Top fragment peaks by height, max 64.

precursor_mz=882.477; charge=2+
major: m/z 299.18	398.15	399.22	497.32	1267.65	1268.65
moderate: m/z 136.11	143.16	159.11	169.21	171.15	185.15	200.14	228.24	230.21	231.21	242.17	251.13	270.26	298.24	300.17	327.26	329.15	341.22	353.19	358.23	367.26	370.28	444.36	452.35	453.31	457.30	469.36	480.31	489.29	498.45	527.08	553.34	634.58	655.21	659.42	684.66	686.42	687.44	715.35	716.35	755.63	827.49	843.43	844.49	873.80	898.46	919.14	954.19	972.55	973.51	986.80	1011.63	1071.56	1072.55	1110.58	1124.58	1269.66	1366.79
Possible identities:
1. GLQVVPVVEQPEAGWR 0.99
Calculated mass: 1762.9366 Da; Matched intensity: 58%; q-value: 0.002; Specificity: one end was not made by the enzyme; Residues whose order the peaks leave open: G1-L2, P6-V7, P11-E12, A13-R16
Interpreted peaks: {"143.16": "a2", "159.11": "W immonium", "171.15": "b2", "299.18": "b3", "370.28": "a4", "398.15": "b4", "399.22": "b4 iso1", "469.36": "a5", "480.31": "b5-17", "489.29": "y4", "497.32": "b5", "498.45": "b5 iso1", "634.58": "y11^2", "715.35": "y6", "716.35": "y6 iso1", "843.43": "y7", "972.55": "y8", "973.51": "y8 iso1", "1071.56": "y9", "1072.55": "y9 iso1", "1267.65": "y11", "1268.65": "y11 iso1", "1366.79": "y12"}

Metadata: Cleaved with trypsin. Spectra from Orbitrap Fusion, fragmentation method HCD. The fragment scans are low resolution (about ±0.5 m/z).